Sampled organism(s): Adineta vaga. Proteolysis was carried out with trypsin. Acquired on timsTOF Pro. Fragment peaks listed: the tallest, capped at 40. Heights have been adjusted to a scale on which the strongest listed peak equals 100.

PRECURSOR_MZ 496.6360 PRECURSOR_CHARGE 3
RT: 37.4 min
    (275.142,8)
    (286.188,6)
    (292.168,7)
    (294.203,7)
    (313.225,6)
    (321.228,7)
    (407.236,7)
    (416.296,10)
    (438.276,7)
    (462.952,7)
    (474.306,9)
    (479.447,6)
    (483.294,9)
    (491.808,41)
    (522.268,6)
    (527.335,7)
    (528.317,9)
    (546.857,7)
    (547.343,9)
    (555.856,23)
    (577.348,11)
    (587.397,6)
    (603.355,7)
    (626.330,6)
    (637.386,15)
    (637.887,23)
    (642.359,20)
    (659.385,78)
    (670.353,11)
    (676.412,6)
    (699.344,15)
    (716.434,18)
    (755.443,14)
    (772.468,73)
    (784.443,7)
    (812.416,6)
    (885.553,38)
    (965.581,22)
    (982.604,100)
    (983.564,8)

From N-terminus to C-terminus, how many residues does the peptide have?
Residues: 12.

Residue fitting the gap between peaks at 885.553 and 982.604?
gap=97.051; residue=proline (P); residue mass=97.053

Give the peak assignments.
y3 +LKR = 416.296, y5 +NE = 659.385, y6 +L = 772.468, y7 +I = 885.553, y8 +P = 982.604, y8++ = 491.808, y9++ +K = 555.856, y10++ +Y = 637.386, y11+++ +I = 462.952, b5 = 603.355, b6 +I = 716.434, y2-NH3 = 286.188, y4-H2O = 527.335, y4-NH3 = 528.317, y5-NH3 = 642.359, y6-NH3 = 755.443, y8-NH3 = 965.581, y8-NH3++ = 483.294, y9-NH3++ = 547.343, YK internal = 292.168, y10++ M+1 = 637.887

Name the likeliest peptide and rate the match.
* TIYKPILNELKR: 0.99